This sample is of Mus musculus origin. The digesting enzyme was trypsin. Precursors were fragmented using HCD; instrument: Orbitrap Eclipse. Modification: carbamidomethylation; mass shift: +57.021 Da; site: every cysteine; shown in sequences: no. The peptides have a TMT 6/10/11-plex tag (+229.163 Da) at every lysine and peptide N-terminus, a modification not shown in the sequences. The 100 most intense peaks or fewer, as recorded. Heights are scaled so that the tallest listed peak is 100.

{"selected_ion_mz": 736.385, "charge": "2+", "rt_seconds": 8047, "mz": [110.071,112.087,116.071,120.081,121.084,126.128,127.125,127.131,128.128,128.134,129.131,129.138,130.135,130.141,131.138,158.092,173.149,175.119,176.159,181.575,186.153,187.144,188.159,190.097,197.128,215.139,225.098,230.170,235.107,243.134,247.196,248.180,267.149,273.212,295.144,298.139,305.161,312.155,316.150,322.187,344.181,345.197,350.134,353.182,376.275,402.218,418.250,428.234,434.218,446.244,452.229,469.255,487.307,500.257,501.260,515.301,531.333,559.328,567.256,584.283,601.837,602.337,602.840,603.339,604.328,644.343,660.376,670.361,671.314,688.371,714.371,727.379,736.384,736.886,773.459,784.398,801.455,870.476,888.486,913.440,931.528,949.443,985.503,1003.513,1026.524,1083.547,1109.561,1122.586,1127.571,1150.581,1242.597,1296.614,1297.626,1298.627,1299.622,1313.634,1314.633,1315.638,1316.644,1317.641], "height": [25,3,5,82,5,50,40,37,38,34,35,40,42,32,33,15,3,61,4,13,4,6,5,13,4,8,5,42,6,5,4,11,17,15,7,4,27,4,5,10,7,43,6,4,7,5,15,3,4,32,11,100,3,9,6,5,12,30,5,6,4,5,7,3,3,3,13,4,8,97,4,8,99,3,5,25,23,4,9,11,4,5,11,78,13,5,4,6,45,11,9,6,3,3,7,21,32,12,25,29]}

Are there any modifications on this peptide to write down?
No, none to report.

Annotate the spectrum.
| m/z | ion |
|---|---|
| 175.119 | y1 +R |
| 322.187 | y2 +F |
| 469.255 | y3 +F |
| 584.283 | y4 +D |
| 671.314 | y5 +S |
| 784.398 | y6 +I |
| 913.440 | y7 +E |
| 1026.524 | y8 +L |
| 1127.571 | y9 +T |
| 345.197 | b1 +D |
| 446.244 | b2 +T |
| 559.328 | b3 +L |
| 688.371 | b4 +E |
| 801.455 | b5 +I |
| 888.486 | b6 +S |
| 1003.513 | b7 +D |
| 1150.581 | b8 +F |
| 158.092 | y1-NH3 |
| 305.161 | y2-NH3 |
| 452.229 | y3-NH3 |
| 567.256 | y4-NH3 |
| 1109.561 | y9-H2O |
| 428.234 | b2-H2O |
| 670.361 | b4-H2O |
| 870.476 | b6-H2O |
| 985.503 | b7-H2O |
| 418.250 | a2 |
| 531.333 | a3 |
| 660.376 | a4 |
| 773.459 | a5 |
| 1122.586 | a8 |
| 727.379 | p-H2O++ |
| 736.384 | p++ |
| 187.144 | TL-CO internal |
| 197.128 | TL-H2O internal |
| 215.139 | TL internal |
| 243.134 | LE internal |
| 267.149 | FF-CO internal |
| 295.144 | FF internal |
| 298.139 | ISD-H2O internal |
| 316.150 | ISD internal |
| 344.181 | TLE internal |
| 350.134 | SDF internal |
| 112.087 | imm R-NH3 |
| 120.081 | imm F |
| 230.170 | whole tag |
| 126.128 | tag reporter |
| 127.125 | tag reporter |
| 127.131 | tag reporter |
| 128.128 | tag reporter |
| 128.134 | tag reporter |
| 129.131 | tag reporter |
| 129.138 | tag reporter |
| 130.135 | tag reporter |
| 130.141 | tag reporter |
| 131.138 | tag reporter |
| 121.084 | imm F iso1 |
| 736.886 | p++ iso1 |

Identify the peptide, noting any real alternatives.
#1 DTLEISDFFR [0.99]

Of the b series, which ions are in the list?
b1, b2, b3, b4, b5, b6, b7 and b8.

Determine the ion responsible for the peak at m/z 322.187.
The identity of the m/z 322.187 peak is y2: the last 2 residues (FR), charge 1+.

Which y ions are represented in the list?
y1, y2, y3, y4, y5, y6, y7, y8 and y9.